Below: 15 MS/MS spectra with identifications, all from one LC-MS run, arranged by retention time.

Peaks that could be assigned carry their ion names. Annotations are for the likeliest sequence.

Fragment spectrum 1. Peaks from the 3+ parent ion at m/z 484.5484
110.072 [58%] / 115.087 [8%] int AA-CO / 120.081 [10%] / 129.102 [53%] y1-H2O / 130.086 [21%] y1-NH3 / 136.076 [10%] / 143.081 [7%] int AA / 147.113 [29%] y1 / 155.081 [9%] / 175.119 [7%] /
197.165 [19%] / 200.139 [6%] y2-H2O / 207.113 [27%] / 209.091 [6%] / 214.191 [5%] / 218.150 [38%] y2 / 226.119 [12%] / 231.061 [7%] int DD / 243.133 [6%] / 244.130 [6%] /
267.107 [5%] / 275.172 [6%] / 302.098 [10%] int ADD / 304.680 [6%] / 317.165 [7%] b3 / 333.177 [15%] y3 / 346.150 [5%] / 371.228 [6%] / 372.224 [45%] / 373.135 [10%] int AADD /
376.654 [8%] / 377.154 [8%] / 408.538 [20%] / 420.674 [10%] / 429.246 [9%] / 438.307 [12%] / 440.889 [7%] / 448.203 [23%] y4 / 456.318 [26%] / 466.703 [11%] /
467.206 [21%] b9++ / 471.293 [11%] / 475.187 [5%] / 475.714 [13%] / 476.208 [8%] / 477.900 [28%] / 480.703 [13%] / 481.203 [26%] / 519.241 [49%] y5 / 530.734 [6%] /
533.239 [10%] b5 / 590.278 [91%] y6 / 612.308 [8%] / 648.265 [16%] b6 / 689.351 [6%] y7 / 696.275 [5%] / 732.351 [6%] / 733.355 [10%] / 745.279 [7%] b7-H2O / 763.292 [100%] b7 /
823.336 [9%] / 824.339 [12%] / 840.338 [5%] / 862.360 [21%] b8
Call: KGMSEDDVAADDAK
Certainty: 99%
Backbone bonds with an ion: 10 of 13

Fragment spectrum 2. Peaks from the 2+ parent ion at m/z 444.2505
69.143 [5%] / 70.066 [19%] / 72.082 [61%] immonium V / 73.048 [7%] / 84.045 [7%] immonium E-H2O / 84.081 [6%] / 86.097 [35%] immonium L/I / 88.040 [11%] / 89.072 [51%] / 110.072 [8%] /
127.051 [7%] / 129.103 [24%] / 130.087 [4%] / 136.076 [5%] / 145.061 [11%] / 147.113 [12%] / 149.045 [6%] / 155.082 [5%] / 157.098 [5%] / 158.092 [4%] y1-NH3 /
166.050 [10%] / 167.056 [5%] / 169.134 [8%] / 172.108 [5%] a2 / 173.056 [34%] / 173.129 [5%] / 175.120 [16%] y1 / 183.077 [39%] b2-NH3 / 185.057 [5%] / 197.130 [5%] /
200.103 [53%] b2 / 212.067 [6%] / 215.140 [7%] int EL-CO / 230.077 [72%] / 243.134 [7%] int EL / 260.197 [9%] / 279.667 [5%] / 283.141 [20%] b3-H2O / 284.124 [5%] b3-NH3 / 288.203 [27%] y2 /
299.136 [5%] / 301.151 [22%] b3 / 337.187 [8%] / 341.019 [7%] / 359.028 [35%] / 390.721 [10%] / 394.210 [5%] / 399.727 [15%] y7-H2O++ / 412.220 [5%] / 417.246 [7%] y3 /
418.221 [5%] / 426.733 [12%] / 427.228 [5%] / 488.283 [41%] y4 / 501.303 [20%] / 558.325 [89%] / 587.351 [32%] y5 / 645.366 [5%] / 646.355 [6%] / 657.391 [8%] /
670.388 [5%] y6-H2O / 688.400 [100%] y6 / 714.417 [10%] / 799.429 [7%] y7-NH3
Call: AQTVAELR
Certainty: 99%
Backbone bonds with an ion: 6 of 7
Probably co-isolated: DGGVGPGSIK, charge 2, m/z 443.73; its peaks: y1 147.113, b2 173.056, b3 230.077, y2 260.197, y5 501.303, y6 558.325, y7 657.391, y8 714.417

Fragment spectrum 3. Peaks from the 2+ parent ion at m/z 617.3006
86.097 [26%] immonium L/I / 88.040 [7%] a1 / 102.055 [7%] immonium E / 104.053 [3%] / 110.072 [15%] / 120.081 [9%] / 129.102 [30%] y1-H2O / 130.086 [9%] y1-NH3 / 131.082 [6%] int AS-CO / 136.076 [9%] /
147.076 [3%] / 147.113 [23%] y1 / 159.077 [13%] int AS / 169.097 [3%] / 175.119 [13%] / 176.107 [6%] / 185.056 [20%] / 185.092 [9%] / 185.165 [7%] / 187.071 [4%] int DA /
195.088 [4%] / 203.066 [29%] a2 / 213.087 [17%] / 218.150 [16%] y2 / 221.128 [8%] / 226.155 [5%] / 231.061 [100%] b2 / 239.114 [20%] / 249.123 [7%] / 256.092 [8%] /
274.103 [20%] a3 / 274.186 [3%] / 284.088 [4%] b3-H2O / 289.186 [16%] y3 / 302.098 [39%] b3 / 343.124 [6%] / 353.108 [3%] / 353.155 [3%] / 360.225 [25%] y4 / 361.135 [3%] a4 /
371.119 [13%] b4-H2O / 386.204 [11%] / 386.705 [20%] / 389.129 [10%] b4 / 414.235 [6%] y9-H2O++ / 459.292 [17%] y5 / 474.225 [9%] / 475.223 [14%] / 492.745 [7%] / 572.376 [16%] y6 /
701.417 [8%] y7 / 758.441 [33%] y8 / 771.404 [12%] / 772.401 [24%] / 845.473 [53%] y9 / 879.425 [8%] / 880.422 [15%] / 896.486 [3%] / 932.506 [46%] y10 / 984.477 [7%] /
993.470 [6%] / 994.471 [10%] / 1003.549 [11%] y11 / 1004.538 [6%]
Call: DDASSGEIVAAAK
Certainty: 99%
Backbone bonds with an ion: 11 of 12

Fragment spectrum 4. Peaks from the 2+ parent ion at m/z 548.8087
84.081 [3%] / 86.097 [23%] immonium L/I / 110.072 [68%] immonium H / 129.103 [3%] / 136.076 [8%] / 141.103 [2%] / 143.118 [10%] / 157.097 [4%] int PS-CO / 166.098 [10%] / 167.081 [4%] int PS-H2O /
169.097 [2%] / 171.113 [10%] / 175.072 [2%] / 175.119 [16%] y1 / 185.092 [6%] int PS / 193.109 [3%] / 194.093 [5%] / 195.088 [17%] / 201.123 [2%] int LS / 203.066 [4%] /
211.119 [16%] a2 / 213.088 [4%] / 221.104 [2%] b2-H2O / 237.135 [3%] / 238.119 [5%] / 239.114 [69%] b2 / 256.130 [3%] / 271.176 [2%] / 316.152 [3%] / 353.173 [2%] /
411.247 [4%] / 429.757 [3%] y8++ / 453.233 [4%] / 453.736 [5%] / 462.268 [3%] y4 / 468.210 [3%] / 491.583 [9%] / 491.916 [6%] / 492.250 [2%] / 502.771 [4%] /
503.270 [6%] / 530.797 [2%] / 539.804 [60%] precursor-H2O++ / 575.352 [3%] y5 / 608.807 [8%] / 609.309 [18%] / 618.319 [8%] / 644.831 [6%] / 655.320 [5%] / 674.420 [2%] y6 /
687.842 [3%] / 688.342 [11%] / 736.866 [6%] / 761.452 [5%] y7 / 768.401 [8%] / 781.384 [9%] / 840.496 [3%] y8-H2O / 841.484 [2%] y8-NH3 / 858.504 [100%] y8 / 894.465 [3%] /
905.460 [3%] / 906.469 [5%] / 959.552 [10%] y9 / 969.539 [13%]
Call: HTPSVLSLSR
Certainty: 99%
Backbone bonds with an ion: 7 of 9

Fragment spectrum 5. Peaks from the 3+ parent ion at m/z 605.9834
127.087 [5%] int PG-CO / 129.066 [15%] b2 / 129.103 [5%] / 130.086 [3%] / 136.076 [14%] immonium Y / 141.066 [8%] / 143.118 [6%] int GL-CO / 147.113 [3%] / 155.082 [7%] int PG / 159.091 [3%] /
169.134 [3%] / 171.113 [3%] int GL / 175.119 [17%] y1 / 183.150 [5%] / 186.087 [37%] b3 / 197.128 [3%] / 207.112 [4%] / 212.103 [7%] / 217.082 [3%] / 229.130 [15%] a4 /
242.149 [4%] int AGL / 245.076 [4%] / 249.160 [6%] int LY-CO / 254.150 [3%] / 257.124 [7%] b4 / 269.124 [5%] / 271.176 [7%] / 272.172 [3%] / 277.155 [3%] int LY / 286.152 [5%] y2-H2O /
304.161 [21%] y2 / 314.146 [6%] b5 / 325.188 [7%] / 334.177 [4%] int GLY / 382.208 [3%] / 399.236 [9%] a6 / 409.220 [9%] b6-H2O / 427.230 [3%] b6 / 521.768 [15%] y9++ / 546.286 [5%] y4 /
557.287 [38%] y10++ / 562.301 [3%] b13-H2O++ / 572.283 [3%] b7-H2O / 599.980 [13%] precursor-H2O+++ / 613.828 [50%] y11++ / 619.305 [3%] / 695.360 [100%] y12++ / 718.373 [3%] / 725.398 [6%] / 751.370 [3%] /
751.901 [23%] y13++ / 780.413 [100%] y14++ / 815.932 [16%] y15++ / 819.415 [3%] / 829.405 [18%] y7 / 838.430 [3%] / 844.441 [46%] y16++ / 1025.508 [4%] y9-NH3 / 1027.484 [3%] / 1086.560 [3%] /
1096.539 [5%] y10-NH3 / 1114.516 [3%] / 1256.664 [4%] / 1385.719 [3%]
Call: GAGAGLYLAGRPGELEER
Certainty: 99%
Backbone bonds with an ion: 12 of 17

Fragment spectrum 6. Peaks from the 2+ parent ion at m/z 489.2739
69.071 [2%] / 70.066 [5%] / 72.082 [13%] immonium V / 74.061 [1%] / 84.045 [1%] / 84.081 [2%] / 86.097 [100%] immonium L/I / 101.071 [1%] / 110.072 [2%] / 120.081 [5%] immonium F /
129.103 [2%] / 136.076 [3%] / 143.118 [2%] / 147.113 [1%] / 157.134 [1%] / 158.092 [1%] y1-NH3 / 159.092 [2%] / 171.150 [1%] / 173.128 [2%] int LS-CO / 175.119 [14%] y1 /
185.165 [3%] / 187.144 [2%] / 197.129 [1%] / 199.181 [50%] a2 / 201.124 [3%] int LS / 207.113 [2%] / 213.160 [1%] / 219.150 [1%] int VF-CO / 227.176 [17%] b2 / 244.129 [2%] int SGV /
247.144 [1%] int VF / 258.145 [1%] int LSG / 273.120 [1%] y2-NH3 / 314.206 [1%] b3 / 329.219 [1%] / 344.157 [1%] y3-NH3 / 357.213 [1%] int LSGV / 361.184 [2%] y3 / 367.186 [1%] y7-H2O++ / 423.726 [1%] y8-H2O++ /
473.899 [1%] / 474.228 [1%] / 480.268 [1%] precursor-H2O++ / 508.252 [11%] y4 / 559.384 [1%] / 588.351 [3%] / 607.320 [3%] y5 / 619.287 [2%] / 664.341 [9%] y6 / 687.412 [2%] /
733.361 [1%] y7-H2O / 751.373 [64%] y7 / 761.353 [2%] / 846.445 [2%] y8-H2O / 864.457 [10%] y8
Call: ILSGVFADR
Certainty: 99%
Backbone bonds with an ion: 7 of 8

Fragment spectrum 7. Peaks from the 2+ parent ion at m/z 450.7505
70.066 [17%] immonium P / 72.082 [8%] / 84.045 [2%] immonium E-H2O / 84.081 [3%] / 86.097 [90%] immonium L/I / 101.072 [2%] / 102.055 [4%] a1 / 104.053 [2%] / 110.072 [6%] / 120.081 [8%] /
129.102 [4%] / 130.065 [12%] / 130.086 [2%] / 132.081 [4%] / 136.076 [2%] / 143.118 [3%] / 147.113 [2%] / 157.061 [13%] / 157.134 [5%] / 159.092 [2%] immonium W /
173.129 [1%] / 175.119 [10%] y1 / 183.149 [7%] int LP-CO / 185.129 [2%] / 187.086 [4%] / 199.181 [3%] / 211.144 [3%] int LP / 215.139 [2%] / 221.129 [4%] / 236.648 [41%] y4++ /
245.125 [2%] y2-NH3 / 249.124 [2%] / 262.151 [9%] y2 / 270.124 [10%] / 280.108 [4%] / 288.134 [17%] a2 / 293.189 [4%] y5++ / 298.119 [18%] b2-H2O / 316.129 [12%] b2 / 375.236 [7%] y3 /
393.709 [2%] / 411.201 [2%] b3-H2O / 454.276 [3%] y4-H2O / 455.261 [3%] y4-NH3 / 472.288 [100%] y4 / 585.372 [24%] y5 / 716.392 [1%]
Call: EWLPLSR
Certainty: 99%
Backbone bonds with an ion: 5 of 6

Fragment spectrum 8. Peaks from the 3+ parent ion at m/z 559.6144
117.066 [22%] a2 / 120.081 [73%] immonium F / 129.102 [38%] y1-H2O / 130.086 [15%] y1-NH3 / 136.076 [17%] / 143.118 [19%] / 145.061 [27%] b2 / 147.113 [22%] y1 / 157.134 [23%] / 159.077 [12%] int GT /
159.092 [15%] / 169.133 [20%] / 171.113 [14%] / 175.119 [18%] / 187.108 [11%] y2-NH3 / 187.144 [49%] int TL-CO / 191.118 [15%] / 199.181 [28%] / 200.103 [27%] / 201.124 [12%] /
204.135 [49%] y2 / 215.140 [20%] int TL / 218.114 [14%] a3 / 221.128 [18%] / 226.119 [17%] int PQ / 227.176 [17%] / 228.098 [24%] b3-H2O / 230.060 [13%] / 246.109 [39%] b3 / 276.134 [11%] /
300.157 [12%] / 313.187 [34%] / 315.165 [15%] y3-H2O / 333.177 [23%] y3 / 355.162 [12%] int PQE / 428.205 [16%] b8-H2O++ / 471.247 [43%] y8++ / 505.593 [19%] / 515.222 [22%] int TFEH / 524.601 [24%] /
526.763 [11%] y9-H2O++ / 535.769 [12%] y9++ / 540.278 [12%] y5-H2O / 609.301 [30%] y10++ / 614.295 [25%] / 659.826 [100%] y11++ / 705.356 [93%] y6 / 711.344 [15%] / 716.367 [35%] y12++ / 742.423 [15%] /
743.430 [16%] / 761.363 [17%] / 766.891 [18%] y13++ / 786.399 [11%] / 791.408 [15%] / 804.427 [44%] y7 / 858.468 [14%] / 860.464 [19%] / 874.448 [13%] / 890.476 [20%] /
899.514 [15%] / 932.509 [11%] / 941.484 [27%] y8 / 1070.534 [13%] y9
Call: SGTLTFEHVFPQEGK
Certainty: 99%
Backbone bonds with an ion: 11 of 14

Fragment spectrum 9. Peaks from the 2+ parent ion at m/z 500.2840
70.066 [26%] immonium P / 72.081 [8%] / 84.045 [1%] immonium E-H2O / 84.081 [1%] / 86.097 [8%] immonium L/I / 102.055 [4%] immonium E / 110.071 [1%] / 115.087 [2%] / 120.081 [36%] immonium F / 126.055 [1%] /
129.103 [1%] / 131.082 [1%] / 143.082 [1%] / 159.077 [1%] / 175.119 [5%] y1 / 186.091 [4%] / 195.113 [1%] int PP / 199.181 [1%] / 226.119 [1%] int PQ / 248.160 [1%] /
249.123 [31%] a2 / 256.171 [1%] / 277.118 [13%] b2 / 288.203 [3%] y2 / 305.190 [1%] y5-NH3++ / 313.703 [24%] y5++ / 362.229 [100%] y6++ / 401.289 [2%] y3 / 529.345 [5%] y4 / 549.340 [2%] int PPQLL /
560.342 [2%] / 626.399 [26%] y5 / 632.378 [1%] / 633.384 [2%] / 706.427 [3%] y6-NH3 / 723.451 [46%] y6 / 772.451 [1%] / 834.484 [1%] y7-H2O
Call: FEPPQLLR
Certainty: 99%
Backbone bonds with an ion: 6 of 7

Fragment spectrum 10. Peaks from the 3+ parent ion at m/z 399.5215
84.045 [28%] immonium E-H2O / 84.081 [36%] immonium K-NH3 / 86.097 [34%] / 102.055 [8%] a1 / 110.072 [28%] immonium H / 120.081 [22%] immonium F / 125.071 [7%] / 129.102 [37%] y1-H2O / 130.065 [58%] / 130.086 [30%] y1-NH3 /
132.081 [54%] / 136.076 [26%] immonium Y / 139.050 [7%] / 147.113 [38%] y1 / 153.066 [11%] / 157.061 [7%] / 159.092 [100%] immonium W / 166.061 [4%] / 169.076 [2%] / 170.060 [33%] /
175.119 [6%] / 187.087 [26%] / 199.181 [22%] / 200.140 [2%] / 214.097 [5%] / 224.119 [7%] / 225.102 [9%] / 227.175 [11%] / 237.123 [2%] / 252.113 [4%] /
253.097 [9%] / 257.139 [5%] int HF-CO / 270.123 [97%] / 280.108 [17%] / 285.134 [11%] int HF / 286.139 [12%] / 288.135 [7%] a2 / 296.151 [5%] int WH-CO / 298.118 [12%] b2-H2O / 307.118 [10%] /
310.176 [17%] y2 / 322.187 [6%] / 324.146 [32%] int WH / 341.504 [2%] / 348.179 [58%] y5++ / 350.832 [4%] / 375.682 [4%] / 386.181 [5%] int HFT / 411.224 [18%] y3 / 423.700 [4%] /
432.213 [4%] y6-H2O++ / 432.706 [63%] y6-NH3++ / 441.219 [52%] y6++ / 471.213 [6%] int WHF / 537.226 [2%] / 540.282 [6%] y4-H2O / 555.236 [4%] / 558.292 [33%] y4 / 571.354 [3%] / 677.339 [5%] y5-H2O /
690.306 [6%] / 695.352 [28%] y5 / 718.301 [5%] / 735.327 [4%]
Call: EWWHFTYK
Certainty: 99%
Backbone bonds with an ion: 6 of 7

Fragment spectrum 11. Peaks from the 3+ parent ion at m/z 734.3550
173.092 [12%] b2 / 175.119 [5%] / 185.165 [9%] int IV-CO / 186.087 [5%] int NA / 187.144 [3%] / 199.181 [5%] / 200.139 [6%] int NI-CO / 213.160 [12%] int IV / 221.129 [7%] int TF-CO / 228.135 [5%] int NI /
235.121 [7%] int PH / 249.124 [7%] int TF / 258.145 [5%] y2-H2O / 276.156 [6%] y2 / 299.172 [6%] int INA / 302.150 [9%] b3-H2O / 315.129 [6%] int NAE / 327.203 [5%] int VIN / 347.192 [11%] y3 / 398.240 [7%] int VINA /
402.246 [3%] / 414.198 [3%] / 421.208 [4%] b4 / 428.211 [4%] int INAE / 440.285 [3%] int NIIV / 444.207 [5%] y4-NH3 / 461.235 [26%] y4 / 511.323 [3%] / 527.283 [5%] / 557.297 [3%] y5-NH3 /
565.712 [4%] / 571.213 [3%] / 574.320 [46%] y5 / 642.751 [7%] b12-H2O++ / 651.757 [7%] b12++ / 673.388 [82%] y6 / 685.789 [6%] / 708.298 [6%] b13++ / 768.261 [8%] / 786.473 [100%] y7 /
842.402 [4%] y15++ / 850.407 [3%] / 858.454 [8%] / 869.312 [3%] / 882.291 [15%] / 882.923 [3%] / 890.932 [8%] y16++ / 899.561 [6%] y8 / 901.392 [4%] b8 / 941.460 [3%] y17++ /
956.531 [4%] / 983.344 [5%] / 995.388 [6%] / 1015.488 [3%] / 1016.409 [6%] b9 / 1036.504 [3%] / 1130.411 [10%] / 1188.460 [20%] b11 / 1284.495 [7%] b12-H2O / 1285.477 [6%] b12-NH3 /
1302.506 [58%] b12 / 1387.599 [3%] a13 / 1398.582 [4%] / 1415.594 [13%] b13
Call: ATFTPHMDDGDNIIVINAEK
Certainty: 99%
Backbone bonds with an ion: 14 of 19

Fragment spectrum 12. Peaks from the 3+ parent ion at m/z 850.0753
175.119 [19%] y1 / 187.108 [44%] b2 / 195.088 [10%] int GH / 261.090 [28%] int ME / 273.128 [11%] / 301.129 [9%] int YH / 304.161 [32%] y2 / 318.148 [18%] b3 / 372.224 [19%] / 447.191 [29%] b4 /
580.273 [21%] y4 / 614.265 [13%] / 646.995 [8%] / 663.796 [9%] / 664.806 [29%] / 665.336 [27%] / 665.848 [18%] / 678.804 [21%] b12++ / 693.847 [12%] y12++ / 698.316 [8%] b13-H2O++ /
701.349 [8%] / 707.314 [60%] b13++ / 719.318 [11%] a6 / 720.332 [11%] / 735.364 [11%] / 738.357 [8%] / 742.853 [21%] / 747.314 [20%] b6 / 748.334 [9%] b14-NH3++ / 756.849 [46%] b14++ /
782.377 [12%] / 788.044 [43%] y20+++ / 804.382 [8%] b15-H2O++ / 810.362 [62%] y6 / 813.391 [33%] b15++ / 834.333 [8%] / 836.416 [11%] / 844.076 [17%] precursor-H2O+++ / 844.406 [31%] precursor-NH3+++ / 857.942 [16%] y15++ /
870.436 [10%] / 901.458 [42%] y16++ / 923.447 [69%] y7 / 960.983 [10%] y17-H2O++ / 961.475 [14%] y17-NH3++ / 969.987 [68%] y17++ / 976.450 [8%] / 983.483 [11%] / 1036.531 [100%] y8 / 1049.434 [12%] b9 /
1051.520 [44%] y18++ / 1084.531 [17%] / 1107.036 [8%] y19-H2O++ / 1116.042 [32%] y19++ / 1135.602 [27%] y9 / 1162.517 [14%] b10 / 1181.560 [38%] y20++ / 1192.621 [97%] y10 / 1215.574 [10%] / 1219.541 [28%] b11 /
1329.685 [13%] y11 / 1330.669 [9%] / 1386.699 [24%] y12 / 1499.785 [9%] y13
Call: SVMEYHSSQIGHGVLLTEFEER
Certainty: 99%
Backbone bonds with an ion: 17 of 21

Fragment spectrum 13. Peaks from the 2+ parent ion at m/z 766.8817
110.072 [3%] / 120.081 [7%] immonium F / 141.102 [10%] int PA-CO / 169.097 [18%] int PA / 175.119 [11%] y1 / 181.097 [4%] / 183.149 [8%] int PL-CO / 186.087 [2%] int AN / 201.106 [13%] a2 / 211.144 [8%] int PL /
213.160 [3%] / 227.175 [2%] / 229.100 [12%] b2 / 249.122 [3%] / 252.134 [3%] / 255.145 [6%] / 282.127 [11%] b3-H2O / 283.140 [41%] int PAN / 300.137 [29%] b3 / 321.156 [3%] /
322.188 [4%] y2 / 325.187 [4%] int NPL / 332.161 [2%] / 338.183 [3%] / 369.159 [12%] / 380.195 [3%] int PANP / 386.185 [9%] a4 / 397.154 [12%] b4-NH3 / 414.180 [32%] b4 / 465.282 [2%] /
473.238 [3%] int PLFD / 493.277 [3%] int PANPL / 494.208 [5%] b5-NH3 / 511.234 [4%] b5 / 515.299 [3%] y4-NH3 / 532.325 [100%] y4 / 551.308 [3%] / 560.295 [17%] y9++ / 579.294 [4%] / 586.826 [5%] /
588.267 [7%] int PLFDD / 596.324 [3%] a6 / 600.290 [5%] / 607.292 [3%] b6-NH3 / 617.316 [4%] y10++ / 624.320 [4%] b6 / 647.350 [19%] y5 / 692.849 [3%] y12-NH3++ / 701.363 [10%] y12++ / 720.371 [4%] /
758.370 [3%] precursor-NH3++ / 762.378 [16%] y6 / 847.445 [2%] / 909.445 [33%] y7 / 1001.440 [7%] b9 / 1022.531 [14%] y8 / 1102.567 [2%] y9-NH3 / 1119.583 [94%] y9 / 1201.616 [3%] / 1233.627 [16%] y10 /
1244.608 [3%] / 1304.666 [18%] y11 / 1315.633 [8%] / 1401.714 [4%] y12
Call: MPANPLFDDPIFR
Certainty: 99%
Backbone bonds with an ion: 11 of 12

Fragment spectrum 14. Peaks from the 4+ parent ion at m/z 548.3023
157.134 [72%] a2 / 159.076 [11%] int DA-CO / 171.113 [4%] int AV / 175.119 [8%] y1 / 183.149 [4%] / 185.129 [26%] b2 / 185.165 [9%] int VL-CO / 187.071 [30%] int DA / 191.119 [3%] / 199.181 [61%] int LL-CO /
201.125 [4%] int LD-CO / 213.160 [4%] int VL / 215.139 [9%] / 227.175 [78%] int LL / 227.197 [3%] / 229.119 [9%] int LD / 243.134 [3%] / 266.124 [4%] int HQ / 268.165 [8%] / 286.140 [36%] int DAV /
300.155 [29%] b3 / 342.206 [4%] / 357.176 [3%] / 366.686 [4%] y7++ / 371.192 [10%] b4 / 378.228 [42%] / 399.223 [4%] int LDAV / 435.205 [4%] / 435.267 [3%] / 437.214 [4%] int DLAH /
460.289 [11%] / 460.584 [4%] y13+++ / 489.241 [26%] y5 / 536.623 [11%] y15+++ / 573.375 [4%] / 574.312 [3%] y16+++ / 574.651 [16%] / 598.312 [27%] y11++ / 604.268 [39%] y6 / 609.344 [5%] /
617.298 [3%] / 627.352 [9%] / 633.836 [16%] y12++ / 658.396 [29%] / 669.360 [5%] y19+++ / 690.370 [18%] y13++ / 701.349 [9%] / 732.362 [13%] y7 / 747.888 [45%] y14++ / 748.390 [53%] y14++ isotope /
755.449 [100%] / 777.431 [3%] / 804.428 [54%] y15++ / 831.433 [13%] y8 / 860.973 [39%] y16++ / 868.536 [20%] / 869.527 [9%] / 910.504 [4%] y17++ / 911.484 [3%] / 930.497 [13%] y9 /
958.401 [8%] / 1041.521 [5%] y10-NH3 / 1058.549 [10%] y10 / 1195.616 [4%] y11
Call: ALDAVLLDLAHQVVKDGEGAR
Certainty: 99%
Backbone bonds with an ion: 16 of 20

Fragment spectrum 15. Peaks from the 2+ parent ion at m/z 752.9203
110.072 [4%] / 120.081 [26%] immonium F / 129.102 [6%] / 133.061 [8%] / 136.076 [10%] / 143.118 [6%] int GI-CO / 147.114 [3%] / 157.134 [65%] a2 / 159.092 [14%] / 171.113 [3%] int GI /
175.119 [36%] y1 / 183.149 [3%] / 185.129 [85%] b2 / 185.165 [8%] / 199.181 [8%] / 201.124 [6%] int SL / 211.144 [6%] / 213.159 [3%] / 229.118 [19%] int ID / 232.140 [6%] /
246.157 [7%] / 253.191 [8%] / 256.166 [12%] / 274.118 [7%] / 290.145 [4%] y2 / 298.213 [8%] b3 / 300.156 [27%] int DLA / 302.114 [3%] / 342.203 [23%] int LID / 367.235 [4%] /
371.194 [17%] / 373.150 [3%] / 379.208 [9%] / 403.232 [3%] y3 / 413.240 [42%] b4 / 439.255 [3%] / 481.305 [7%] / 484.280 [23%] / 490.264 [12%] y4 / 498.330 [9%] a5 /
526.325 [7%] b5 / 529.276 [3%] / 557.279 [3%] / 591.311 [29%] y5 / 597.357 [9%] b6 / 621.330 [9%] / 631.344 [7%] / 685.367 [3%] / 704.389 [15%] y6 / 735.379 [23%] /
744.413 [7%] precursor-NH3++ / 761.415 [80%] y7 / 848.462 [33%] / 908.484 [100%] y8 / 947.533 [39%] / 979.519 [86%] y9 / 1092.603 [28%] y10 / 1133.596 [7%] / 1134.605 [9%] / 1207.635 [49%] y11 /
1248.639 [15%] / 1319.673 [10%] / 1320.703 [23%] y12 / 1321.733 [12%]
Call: ALIDLAFGITSLDR
Certainty: 99%
Backbone bonds with an ion: 12 of 13

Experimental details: The sample under study is from Methylocystis hydrogenophila. The sample: strain: SC2; material: cells. Protein digestion was performed with trypsin. The mass spectrometer used for acquisition was Q Exactive.